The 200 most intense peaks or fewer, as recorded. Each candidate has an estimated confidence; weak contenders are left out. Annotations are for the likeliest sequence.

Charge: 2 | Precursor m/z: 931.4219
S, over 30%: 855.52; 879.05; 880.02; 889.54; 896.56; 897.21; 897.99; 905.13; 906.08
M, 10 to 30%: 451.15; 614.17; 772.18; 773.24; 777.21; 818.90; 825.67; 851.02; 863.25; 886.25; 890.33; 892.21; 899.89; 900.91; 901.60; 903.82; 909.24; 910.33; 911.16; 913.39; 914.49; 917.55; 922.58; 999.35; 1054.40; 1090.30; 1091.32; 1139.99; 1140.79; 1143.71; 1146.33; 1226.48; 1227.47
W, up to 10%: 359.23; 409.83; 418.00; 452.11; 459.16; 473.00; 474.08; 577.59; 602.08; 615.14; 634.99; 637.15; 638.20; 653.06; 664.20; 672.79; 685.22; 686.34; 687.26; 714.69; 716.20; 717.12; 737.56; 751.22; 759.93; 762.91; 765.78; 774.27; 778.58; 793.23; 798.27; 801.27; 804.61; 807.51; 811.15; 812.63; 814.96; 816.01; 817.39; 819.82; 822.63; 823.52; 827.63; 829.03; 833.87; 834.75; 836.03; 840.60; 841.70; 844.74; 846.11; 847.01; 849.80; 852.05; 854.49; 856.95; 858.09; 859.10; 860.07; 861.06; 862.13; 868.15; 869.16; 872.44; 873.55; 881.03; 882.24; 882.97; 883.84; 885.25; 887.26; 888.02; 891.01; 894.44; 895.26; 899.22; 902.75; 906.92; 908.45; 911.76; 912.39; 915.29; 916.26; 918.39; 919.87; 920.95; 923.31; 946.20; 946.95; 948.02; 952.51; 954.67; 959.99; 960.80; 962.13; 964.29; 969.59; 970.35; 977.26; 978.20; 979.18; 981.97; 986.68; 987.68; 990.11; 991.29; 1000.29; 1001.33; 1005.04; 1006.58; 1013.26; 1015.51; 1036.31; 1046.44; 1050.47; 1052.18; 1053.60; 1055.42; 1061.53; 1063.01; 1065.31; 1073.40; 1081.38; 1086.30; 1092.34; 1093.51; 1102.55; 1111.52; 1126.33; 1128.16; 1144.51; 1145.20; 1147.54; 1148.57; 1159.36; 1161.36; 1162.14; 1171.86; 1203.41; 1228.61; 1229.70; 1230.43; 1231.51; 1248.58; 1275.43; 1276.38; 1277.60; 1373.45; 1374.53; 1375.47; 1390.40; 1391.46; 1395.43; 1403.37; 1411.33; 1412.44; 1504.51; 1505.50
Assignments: y3 +FER 451.15 | y4 +Y 614.17 | y5 +A 685.22 | y6 +S 772.18 | y8 +NL 999.35 | y9 +F 1146.33 | b4 459.16 | b6 +QE 716.20 | b7 +F 863.25 | b9 +NL 1090.30 | b11 +SA 1248.58 | b9-NH3 1073.40 | parent-H2O(2+) 922.58 | y3+i 452.11 | y4+i 615.14 | y5+i 686.34 | b6+i 717.12 | y8+i 1000.29 | b9+i 1091.32
Leading candidate: (+57.02)-ANDTQEFNLSAYFER (confidence 35%) or something else (confidence 65%)
Precursor neutral mass: 1860.829 Da

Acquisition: Protein cleavage by trypsin. Ion dissociation was performed by CID. Expect fragment mass errors of up to 0.5 m/z.